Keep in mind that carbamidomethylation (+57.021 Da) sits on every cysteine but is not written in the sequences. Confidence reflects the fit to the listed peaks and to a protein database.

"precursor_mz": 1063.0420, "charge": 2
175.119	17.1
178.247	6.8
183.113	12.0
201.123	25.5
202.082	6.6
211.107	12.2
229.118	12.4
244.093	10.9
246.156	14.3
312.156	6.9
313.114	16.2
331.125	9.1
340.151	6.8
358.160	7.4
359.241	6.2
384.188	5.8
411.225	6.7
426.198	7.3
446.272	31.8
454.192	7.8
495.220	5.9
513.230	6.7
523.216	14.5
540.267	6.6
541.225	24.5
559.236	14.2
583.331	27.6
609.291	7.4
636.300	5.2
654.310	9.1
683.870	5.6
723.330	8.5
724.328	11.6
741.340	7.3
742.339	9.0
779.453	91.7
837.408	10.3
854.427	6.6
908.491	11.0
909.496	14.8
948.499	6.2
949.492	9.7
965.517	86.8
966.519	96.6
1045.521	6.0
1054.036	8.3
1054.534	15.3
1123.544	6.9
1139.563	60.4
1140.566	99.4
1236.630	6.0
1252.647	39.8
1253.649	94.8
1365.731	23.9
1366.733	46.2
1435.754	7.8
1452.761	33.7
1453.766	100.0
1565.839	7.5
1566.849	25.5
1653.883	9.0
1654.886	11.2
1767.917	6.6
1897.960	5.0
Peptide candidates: {"EVENSLSLLMSE[Methyl]PVHSIAR": "50%", "something else": "50%"}
Precursor neutral mass: 2124.069 Da
Ion assignments: 175.12 -> y1 | 201.12 -> a2 | 202.08 -> internal-NS | 211.11 -> b2-H2O | 229.12 -> b2 | 244.09 -> internal-EN | 246.16 -> y2 | 313.11 -> internal-ENS-H2O | 331.13 -> internal-ENS | 340.15 -> b3-H2O | 358.16 -> b3 | 359.24 -> y3 | 446.27 -> y4 | 454.19 -> b4-H2O | 541.23 -> b5-H2O | 559.24 -> b5 | 583.33 -> y5 | 654.31 -> b6-H2O | 683.87 -> y12++ | 741.34 -> b7-H2O | 742.34 -> b7-NH3 | 779.45 -> y7 | 854.43 -> b8-H2O | 1054.04 -> p-H2O++ | 1054.53 -> p-NH3++ | 1123.54 -> y10-NH3 | 1140.57 -> y10 | 1236.63 -> y11-NH3 | 1253.65 -> y11 | 1366.73 -> y12 | 1435.75 -> y13-H2O | 1453.77 -> y13 | 1566.85 -> y14 | 1653.88 -> y15 | 1654.89 -> y15 iso1 | 1767.92 -> y16

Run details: The specimen is from Prevotella intermedia ATCC 25611 = DSM 20706. Conditions of this sample: strain: ATCC 25611. The protease here was trypsin. The instrument in this experiment was Orbitrap Fusion Lumos.